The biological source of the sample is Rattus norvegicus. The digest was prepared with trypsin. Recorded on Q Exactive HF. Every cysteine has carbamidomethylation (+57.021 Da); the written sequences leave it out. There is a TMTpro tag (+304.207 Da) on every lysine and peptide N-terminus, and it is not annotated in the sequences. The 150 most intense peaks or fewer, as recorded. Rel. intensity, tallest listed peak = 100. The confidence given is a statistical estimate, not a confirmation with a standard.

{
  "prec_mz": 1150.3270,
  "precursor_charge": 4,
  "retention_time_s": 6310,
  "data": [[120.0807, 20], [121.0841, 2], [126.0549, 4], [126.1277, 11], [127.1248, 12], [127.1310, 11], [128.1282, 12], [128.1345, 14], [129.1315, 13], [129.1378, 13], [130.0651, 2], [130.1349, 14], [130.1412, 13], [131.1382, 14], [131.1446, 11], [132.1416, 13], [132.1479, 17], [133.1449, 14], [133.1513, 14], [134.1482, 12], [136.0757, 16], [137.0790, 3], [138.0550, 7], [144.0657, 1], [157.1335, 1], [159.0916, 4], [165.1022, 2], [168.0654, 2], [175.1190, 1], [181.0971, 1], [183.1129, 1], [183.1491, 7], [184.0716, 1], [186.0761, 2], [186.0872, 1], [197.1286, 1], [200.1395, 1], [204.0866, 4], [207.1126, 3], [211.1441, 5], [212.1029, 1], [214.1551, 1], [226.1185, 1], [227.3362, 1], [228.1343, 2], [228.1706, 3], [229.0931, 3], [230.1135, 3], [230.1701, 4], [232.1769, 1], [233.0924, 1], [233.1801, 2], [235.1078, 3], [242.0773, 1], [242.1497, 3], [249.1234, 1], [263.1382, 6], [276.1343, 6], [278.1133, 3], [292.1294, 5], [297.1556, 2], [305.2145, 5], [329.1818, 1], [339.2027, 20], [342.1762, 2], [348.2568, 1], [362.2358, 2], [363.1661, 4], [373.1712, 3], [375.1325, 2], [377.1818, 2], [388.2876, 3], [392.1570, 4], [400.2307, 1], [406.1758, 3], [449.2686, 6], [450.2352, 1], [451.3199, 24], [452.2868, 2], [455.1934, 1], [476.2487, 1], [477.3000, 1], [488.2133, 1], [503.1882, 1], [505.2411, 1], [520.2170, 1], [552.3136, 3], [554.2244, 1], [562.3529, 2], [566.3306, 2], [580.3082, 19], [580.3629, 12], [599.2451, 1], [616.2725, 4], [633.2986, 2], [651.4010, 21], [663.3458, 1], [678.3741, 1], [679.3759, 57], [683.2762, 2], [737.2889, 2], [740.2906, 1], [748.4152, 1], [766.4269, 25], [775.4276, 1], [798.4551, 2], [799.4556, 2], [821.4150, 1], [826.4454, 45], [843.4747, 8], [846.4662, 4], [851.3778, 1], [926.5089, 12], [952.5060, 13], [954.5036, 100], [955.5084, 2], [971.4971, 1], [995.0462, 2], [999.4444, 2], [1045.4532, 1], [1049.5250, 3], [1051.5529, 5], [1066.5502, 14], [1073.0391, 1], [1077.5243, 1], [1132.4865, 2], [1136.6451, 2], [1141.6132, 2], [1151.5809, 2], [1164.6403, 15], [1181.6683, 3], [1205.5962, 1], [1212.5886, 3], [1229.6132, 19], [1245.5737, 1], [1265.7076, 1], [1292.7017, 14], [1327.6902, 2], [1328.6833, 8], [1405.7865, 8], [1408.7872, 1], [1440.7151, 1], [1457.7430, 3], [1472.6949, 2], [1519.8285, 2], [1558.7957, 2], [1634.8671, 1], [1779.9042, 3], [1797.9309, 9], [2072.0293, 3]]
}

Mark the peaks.
120.0807 imm(F); 121.0841 imm(F) iso1; 126.1277 reporter; 127.1248 reporter; 127.1310 reporter; 128.1282 reporter; 128.1345 reporter; 129.1315 reporter; 129.1378 reporter; 130.1349 reporter; 130.1412 reporter; 131.1382 reporter; 131.1446 reporter; 132.1416 reporter; 132.1479 reporter; 133.1449 reporter; 133.1513 reporter; 134.1482 reporter; 136.0757 imm(Y); 137.0790 imm(Y) iso1; 159.0916 imm(W); 183.1491 int PL-CO; 200.1395 int IN-CO; 207.1126 int YA-CO; 211.1441 int PL; 212.1029 int TQ-H2O; 214.1551 int LQ-CO; 226.1185 int QP; 228.1343 int IN; 229.0931 int NN; 230.1135 int TQ; 235.1078 int YA; 242.1497 int LQ; 249.1234 int FT; 263.1382 int VY; 276.1343 int FQ; 278.1133 int NY; 292.1294 int YQ; 305.2145 cleaved tag; 329.1818 int TQV; 339.2027 int QPL; 342.1762 int INN; 362.2358 b1+; 363.1661 int QYA; 373.1712 int LGSD; 377.1818 int FTQ; 392.1570 int NNY; 449.2686 b2+; 451.3199 y1+; 452.2868 int PLQI; 455.1934 int YQY; 476.2487 int QYAI; 505.2411 int INNY; 520.2170 int NNYQ; 552.3136 a3+; 562.3529 y2-H2O+; 566.3306 int PLQIN; 580.3082 b3+; 580.3629 y2+; 651.4010 y3+; 679.3759 b4+; 748.4152 y4-H2O+; 766.4269 y4+; 798.4551 a5+; 799.4556 a5+ iso1; 826.4454 b5+; 926.5089 a6+; 952.5060 y5+; 954.5036 b6+; 955.5084 b6+ iso1; 1049.5250 y6-NH3+; 1051.5529 b7+; 1066.5502 y6+; 1136.6451 a8+; 1164.6403 b8+; 1212.5886 y7-NH3+; 1229.6132 y7+; 1292.7017 b9+; 1328.6833 y8+; 1405.7865 b10+; 1519.8285 b11+; 1779.9042 b13-NH3+

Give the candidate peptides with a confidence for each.
GSMVFQPLQINNYQYAILGSDYSFTQVYNWDAEK 0.99

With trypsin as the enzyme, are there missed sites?
None.

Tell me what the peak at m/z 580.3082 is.
The peak at m/z 580.3082 belongs to b3+, i.e. the first 3 residues (GSM), charge 1+.